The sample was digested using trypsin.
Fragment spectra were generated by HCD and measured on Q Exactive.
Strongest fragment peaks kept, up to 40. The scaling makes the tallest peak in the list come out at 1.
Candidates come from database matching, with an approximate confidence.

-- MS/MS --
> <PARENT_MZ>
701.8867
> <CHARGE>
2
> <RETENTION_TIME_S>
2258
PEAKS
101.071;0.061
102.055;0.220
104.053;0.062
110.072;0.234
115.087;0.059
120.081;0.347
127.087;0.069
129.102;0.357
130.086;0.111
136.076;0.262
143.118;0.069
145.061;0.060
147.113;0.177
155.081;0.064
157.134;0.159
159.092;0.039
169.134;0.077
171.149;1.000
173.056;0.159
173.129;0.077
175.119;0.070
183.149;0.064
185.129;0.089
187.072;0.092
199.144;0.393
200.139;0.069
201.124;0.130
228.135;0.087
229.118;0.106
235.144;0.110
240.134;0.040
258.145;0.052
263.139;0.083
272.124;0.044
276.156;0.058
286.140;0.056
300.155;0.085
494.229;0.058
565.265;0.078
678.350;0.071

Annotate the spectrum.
[(147.113, "y1"), (276.156, "y2"), (494.229, "y4"), (565.265, "y5"), (678.350, "y6"), (199.144, "b2"), (129.102, "y1-H2O"), (130.086, "y1-NH3"), (258.145, "y2-H2O"), (171.149, "a2"), (286.140, "int(VEG)"), (300.155, "int(EGL)"), (102.055, "imm. E"), (104.053, "imm. M")]

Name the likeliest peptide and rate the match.
VVEGLNIIASMEK, probability 99%

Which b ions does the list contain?
b2.

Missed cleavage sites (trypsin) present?
No.

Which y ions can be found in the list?
y1, y2, y4, y5 and y6.